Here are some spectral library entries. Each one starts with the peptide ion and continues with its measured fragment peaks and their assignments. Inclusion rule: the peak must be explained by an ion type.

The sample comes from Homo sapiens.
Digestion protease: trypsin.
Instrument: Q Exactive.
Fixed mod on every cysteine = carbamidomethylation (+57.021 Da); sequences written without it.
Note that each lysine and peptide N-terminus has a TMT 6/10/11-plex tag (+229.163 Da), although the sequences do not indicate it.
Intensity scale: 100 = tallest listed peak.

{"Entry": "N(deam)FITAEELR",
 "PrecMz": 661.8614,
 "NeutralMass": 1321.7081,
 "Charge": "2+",
 "m_z": [112.087, 120.081, 158.092, 173.092, 175.119, 201.086, 215.139, 230.170, 259.092, 271.176, 288.202, 345.196, 417.245, 492.264, 577.353, 605.347, 617.322, 688.384, 706.395, 718.369, 777.432, 831.456, 878.479, 906.474, 978.522, 1035.515],
 "intensity": [5, 9, 17, 7, 43, 5, 6, 31, 5, 11, 47, 100, 11, 19, 6, 13, 5, 10, 14, 6, 15, 5, 6, 14, 59, 10],
 "label": ["immonium R-17", "immonium F", "y1-17", "TA internal", "y1", "AE internal", "IT internal", "whole tag", "EE internal", "y2-17", "y2", "b1", "y3", "b2", "a3", "b3", "y5", "b4-18", "b4", "y6", "b5", "y7", "a6", "b6", "y8", "b7"]}
Assignment confidence: firm